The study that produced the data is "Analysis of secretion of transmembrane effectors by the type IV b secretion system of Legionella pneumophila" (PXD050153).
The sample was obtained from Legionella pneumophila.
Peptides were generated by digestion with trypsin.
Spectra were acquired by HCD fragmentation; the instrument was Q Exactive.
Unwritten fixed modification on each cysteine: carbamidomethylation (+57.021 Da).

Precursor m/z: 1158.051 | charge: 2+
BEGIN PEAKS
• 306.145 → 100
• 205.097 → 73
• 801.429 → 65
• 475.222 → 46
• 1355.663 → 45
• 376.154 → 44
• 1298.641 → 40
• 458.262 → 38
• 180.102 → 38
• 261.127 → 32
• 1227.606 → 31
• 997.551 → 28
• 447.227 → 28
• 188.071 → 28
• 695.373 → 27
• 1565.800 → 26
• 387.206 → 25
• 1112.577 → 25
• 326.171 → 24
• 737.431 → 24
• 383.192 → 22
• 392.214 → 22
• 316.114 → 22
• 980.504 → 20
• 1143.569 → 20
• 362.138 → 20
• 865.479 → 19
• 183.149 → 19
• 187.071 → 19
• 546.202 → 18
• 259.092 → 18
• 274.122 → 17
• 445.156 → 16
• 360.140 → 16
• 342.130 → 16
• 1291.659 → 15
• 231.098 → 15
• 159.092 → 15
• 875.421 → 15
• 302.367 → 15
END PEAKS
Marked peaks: y(1)+ +W = 205.097 | y(2)+ +T = 306.145 | b(2)+ +IM(ox) = 261.127 | b(3)+ +D = 376.154 | b(4)+ +V = 475.222 | b(7)+ +LGR = 801.429 | b(9)+ +PV = 997.551 | b(10)+ +D = 1112.577 | b(11)+ +D = 1227.606 | b(12)+ +A = 1298.641 | b(13)+ +G = 1355.663 | b(15)+ +PI = 1565.800 | b(7)-CH4SO+ = 737.431 | b(13)-CH4SO+ = 1291.659 | a(4)+ = 447.227 | int(DA) = 187.071 | int(ET) = 231.098 | int(EE) = 259.092 | int(DAE) = 316.114 | int(PID) = 326.171 | int(EET-H2O) = 342.130 | int(EET) = 360.140 | int(M(ox)DV) = 362.138 | int(GPID) = 383.192 | int(DAEE) = 445.156 | imm. W = 159.092
Best hit: IM(ox)DVLGRPVDDAGPIDAEETW
Estimated confidence: secure, 99%
Close rivals: none
Monoisotopic mass: 2314.0787 Da
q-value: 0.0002
Taxon: Legionella pneumophila
Observed mass: 2314.087 Da
Termini: one end was not made by the enzyme